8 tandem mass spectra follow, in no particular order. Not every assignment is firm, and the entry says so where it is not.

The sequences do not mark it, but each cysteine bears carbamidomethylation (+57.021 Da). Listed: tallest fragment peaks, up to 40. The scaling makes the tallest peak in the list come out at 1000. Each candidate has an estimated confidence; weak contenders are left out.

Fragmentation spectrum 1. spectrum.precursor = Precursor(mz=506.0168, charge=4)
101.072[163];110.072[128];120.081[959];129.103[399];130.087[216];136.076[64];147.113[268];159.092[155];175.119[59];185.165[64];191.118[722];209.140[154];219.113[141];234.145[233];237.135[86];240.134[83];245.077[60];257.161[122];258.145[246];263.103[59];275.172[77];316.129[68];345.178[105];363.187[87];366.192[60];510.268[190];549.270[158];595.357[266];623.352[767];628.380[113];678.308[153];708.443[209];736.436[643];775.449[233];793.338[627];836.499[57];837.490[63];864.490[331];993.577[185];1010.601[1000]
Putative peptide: VLISVPGSCNDKELPHQK
Reliability: tentative
Ion assignments:
129.103 y1-H2O
147.113 y1
258.145 y2-NH3
130.087 y1-NH3
101.072 Q immonium
110.072 H immonium
257.161 y2-H2O
275.172 y2
185.165 a2

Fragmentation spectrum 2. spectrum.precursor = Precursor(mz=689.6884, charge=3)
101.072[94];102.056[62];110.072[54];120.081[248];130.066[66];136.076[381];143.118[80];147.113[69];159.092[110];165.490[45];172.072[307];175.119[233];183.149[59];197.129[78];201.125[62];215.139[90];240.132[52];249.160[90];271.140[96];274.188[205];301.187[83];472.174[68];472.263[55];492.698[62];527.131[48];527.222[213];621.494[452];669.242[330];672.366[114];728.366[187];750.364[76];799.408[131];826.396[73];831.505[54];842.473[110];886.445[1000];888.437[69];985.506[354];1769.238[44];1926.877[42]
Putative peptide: GNVAEQLEQLVSANYYLR
Reliability: fairly confident
Theoretical neutral mass: 2066.0433 Da; Precursor error: +0.0 ppm; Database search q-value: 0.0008
Ion assignments:
886.445 y7
136.076 Y immonium
985.506 y8
172.072 b2
175.119 y1
728.366 y5
799.408 y6
271.140 b3
101.072 Q immonium
102.056 E immonium

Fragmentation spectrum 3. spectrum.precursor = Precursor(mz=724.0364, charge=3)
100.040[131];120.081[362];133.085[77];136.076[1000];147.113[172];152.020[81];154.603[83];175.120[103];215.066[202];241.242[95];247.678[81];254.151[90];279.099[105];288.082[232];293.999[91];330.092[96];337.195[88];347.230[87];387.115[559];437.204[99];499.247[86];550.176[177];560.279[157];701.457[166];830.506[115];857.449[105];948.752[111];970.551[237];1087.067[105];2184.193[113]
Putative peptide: [Acetyl]-GDDGYSSYVLLQEQILTVK
Reliability: confident
Theoretical neutral mass: 2169.0841 Da; Precursor error: +1.5 ppm; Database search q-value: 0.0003
Ion assignments:
136.076 Y immonium
387.115 b4
288.082 int. DDG
215.066 b2
550.176 b5
147.113 y1
701.457 y6
100.040 b1
830.506 y7
437.204 int. SSYV
330.092 b3
347.230 y3

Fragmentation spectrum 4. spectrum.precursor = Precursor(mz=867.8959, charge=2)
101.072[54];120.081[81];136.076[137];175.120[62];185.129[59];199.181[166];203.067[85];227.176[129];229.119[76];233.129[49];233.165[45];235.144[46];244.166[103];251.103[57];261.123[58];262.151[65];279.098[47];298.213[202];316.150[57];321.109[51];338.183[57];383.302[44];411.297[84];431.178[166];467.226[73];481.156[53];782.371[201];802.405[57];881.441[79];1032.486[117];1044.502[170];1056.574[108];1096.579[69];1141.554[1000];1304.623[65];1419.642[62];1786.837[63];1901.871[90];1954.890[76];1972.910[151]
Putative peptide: SDIDYPYVSLDEYR
Reliability: confident
Theoretical neutral mass: 1733.7784 Da; Precursor error: -0.7 ppm; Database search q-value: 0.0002
Ion assignments:
1141.554 y9
782.371 y6
1044.502 y8
431.178 b4
136.076 Y immonium
203.067 b2
881.441 y7
229.119 int. DI
467.226 y3
1304.623 y10
1419.642 y11
175.120 y1
261.123 int. YP
251.103 int. DY-CO
316.150 b3
338.183 y2
233.129 int. YP-CO
279.098 int. DY

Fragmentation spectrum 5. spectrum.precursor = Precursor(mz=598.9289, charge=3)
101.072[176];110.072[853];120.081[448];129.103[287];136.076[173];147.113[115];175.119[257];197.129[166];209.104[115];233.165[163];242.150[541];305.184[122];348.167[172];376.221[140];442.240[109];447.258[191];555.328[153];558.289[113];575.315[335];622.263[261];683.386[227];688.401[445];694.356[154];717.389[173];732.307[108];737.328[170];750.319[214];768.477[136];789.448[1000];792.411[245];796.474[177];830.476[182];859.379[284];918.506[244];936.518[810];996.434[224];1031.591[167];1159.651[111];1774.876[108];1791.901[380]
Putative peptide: NDICSAAAELQCASER
Reliability: fairly confident
Theoretical neutral mass: 1793.7672 Da; Precursor error: -1.3 ppm; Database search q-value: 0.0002
Ion assignments:
622.263 y5
175.119 y1
750.319 y6
101.072 Q immonium
732.307 b7

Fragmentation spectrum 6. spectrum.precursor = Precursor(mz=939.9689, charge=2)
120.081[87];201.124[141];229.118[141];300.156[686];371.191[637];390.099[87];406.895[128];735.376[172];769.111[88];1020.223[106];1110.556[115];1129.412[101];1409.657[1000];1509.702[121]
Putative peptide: DIAAVPSDLFDGFDQLR
Reliability: fairly confident
Theoretical neutral mass: 1877.9159 Da; Precursor error: +3.9 ppm; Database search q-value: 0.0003
Ion assignments:
1409.657 y12
300.156 b3
371.191 b4
735.376 y6
229.118 b2
201.124 a2
1110.556 y9
120.081 F immonium

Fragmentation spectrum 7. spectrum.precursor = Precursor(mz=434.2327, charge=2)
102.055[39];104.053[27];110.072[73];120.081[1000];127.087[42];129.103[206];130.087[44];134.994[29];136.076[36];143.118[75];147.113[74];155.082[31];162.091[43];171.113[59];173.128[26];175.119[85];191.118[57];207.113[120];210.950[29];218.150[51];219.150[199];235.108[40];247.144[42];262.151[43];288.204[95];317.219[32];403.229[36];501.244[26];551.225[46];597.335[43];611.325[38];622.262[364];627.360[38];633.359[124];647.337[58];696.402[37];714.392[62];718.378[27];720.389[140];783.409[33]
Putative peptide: FSGSTAVAK
Reliability: confident
Theoretical neutral mass: 866.4498 Da; Precursor error: +1.2 ppm; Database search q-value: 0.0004
Ion assignments:
120.081 F immonium
129.103 y1-H2O
720.389 y8
633.359 y7
207.113 a2
143.118 int. AV-CO
147.113 y1
171.113 int. AV
218.150 y2
130.087 y1-NH3
235.108 b2
317.219 y3

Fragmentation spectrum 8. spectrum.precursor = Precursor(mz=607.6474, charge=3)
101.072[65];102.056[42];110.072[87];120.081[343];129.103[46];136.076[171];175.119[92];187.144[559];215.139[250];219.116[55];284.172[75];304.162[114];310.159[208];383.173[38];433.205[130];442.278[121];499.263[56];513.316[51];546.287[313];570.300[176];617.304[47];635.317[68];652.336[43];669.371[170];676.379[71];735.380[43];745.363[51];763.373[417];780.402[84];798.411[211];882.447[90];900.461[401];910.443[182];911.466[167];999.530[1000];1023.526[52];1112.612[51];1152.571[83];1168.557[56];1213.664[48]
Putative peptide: RVEYSQFLEVASQHK
Reliability: confident
Theoretical neutral mass: 1819.9217 Da; Precursor error: -0.7 ppm; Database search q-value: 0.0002
Ion assignments:
763.373 b6
120.081 F immonium
798.411 y7
910.443 b7
570.300 y5
136.076 Y immonium
669.371 y6
882.447 a7
110.072 H immonium
780.402 y7-H2O
1152.571 b9
284.172 y2
635.317 b5
101.072 Q immonium
499.263 y4
1023.526 b8
745.363 b6-H2O
617.304 b5-H2O
129.103 y1-H2O
735.380 a6
652.336 y6-NH3
102.056 E immonium

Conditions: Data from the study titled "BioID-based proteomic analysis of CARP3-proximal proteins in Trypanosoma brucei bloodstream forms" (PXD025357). The sample is from Trypanosoma brucei. Proteolysis was carried out with trypsin. MS used: Q Exactive. Fragment m/z values are singly charged equivalents where a charge could be assigned, and as recorded otherwise.